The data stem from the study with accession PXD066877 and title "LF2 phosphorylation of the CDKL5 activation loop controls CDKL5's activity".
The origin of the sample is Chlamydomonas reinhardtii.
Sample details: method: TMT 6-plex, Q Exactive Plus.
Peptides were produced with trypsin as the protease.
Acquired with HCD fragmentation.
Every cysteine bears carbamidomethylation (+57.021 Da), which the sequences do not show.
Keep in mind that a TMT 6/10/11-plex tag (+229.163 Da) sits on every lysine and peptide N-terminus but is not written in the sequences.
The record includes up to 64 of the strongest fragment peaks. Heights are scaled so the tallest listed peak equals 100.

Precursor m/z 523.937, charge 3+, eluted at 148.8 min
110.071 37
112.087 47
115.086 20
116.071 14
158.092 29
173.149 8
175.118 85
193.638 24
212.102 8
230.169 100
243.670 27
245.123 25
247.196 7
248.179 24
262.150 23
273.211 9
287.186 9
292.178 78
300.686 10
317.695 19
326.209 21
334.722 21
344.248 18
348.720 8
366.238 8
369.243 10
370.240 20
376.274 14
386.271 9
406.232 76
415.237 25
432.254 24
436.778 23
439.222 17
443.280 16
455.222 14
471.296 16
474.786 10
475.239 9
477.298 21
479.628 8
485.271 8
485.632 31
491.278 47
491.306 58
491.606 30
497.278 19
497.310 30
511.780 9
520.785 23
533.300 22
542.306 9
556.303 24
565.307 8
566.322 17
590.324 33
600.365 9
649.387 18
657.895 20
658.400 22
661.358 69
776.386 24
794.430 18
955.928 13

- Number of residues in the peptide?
  12 residues in total.

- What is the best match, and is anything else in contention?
  RQS[+79.9663]LDAGTAVSR
ID confidence: 0.99

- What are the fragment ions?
  whole tag 230.169, y1 175.118, b3-H3PO4(2+) 292.178, b5-H3PO4(2+) 406.232, y7 661.358, precursor-H3PO4(3+) 491.278, imm. R-NH3 112.087, y6 590.324, y1-NH3 158.092, y2-NH3 245.123, y4 432.254, y8 776.386, b9-H3PO4(2+) 556.303, b1(2+) 193.638, y2 262.150, b8-H3PO4(2+) 520.785, y5 533.300, b5(2+) 455.222, b1 386.271, b4-H3PO4(2+) 348.720

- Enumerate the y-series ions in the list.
  y1, y2, y4, y5, y6, y7 and y8.